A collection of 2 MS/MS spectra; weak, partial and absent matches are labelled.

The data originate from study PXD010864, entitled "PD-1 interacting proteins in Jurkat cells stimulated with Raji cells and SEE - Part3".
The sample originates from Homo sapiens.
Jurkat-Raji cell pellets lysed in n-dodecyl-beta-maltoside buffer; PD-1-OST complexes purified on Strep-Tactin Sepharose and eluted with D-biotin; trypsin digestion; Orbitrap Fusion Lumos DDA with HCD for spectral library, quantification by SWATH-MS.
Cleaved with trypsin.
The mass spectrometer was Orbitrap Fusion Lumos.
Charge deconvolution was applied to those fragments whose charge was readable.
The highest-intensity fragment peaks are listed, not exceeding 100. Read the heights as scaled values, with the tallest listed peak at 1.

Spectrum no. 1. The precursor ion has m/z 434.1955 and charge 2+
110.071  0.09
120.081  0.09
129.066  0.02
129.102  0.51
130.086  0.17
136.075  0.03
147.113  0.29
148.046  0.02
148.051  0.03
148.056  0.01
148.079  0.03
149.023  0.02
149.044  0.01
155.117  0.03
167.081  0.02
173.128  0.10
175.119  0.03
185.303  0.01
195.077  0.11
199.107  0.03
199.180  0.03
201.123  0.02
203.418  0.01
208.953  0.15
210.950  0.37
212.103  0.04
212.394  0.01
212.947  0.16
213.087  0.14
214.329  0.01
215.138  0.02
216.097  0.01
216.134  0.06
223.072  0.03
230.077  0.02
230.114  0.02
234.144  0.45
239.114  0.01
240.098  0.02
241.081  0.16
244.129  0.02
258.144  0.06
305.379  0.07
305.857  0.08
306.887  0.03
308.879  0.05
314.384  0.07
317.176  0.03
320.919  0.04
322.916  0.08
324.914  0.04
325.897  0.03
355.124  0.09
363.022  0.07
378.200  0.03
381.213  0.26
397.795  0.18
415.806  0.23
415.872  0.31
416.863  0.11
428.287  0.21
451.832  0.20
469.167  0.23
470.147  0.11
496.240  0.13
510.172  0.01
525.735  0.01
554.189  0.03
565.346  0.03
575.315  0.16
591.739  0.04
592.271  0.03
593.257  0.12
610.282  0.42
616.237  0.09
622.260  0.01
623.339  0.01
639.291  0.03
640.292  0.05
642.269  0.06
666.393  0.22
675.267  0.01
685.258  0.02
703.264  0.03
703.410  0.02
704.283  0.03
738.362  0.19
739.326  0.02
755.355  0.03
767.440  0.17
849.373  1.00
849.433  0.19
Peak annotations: immonium F at 120.081 | y1-H2O at 129.102 | y1-NH3 at 130.086 | y1 at 147.113 | y2-H2O at 216.134 | a2 at 230.114 | y2 at 234.144 | b2-H2O at 240.098 | b2-NH3 at 241.081 | b3-NH3 at 355.124 | y3 at 381.213 | b4-H2O at 469.167 | b4-NH3 at 470.147 | y4 at 496.240 | y5-H2O at 592.271 | y5-NH3 at 593.257 | y5 at 610.282 | b5-H2O at 616.237 | b6-H2O at 703.264 | y6 at 739.326
Best candidate: QENDFSK, probability 99%

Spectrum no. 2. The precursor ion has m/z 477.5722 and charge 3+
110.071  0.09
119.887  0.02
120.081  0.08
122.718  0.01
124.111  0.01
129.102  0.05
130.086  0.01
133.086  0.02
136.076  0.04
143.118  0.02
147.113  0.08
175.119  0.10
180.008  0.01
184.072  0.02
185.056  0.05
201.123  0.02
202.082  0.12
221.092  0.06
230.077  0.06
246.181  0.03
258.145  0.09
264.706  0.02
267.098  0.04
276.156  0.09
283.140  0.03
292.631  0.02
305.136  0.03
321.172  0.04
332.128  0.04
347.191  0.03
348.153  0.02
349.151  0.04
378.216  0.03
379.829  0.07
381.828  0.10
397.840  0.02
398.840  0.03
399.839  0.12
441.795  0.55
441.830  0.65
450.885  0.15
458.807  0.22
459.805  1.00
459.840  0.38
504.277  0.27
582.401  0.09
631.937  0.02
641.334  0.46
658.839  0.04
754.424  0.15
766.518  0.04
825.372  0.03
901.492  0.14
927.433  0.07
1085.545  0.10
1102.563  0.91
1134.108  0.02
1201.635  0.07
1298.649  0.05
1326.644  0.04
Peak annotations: immonium H at 110.071 | immonium F at 120.081 | y1 at 175.119 | b2-H2O at 184.072 | b2-NH3 at 185.056 | b2 at 202.082 | b3-H2O at 283.140 | y5^2+ at 321.172 | y4 at 504.277 | y5 at 641.334 | y11^2+ at 658.839 | y6 at 754.424 | y7 at 901.492 | b8 at 927.433 | y11-H2O at 1298.649
Best candidate: NSVS(fo)NFLHSLER, probability 60%; NS(fo)VSNFLHSLER, probability 15%
Localization is not certain.